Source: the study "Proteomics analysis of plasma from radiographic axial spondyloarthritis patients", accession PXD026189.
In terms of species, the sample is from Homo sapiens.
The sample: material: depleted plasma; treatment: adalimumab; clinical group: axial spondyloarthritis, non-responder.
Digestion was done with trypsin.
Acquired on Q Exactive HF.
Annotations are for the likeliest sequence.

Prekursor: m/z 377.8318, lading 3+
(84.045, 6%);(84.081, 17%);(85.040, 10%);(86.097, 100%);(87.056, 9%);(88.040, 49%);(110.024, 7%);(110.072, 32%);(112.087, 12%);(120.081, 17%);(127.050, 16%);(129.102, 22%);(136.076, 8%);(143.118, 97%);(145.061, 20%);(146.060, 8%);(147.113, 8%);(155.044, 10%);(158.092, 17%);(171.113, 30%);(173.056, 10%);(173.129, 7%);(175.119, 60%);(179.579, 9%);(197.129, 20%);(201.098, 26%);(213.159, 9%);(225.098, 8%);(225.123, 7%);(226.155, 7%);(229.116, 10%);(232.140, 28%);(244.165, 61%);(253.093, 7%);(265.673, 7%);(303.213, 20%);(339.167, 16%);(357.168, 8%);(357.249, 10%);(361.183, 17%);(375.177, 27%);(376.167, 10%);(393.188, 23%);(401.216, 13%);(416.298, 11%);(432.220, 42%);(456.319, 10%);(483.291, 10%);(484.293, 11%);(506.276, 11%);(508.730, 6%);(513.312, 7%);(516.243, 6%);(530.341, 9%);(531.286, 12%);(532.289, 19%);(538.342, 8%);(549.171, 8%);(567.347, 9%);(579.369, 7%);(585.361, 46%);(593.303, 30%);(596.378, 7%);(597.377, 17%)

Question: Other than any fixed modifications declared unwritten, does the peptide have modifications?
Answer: Yes, the peptide is modified: dioxidation on W8.

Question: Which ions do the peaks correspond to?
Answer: 175.119 y1, 393.188 y2, 506.276 y3, 593.303 y4, 508.730 y8(2+), 173.056 b2, 158.092 y1-NH3, 375.177 y2-H2O, 357.168 y5-NH3(2+), 155.044 b2-H2O, 88.040 a1, 145.061 a2, 86.097 Imm-L/I, 87.056 Imm-N, 110.072 Imm-H, 112.087 Imm-R-NH3

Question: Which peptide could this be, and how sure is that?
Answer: DGNDHSLW[Dioxidation]R
Estimated confidence: 90%

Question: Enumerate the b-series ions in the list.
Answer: b2.

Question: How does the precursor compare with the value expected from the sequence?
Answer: With a calculated m/z of 377.8320, the error comes to -0.5 ppm.

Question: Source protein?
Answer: Complement C2 (C2, P06681), residues 511 to 519.